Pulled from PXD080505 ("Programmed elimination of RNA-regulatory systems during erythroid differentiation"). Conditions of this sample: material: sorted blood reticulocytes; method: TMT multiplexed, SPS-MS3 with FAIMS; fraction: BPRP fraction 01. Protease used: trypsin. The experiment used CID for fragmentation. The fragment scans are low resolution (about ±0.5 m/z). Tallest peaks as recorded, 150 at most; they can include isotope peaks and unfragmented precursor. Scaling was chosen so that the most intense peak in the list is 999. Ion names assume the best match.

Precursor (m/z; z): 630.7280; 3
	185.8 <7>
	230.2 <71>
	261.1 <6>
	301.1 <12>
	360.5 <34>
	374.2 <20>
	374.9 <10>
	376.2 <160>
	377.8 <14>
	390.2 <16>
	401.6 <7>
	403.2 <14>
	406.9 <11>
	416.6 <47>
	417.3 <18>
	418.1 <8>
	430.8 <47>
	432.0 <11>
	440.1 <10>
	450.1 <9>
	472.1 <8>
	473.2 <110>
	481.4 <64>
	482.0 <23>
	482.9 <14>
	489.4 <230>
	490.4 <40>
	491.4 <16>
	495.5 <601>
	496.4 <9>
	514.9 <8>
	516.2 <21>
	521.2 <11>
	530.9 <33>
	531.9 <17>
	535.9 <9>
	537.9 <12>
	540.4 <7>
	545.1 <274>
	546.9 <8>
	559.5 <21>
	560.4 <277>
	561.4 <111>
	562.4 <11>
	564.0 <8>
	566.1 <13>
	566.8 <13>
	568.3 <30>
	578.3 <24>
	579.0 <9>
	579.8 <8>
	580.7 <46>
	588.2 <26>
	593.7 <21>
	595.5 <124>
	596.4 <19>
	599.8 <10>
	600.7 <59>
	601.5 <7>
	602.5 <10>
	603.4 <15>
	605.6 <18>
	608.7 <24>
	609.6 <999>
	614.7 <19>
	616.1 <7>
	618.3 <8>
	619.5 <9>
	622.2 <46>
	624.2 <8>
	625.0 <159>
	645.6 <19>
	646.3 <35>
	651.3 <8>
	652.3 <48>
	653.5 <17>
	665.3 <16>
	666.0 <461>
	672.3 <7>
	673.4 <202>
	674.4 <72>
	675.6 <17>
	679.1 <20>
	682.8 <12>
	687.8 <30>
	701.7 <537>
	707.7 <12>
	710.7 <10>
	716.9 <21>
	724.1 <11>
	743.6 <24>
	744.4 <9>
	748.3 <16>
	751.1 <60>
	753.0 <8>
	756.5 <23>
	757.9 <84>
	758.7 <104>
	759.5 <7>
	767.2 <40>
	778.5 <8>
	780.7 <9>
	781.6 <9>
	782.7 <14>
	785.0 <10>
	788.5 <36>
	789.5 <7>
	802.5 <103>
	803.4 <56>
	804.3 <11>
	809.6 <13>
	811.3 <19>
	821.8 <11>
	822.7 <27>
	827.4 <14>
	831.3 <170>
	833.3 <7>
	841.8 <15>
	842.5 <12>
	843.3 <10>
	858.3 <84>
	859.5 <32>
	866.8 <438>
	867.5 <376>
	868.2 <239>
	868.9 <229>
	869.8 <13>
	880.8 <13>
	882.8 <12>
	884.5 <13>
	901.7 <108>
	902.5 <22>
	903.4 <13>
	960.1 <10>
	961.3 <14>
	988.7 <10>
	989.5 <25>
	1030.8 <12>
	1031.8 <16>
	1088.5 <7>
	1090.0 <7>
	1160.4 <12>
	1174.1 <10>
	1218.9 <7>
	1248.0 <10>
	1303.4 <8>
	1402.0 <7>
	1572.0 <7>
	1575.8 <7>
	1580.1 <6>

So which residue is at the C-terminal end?
It is lysine (K).

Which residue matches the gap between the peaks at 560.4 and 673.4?
The step is 113.0; leucine or isoleucine (L/I) has residue mass 113.1 and matches it.

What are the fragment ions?
y1 at 376.2 | y2 at 489.4 | y3 at 560.4 | y4 at 673.4 | y5 at 802.5 | y6 at 901.7 | y9++ at 751.1 | b2++ at 374.2 | b3++ at 430.8 | b4 at 989.5 | b4++ at 495.5 | b5++ at 545.1 | b6++ at 609.6 | b7++ at 666.0 | b8++ at 701.7 | b9++ at 757.9 | precursor-H2O+++ at 625.0 | y2 isotope at 490.4 | y3 isotope at 561.4 | y4 isotope at 674.4 | y5 isotope at 803.4 | y6 isotope at 902.5

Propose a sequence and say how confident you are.
(tmt)-C(cam)K(tmt)LEVELALK(tmt)
How sure: 0.99

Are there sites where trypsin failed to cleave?
After K2; 1 in total.

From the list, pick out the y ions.
y1, y2, y3, y4, y5, y6 and y9.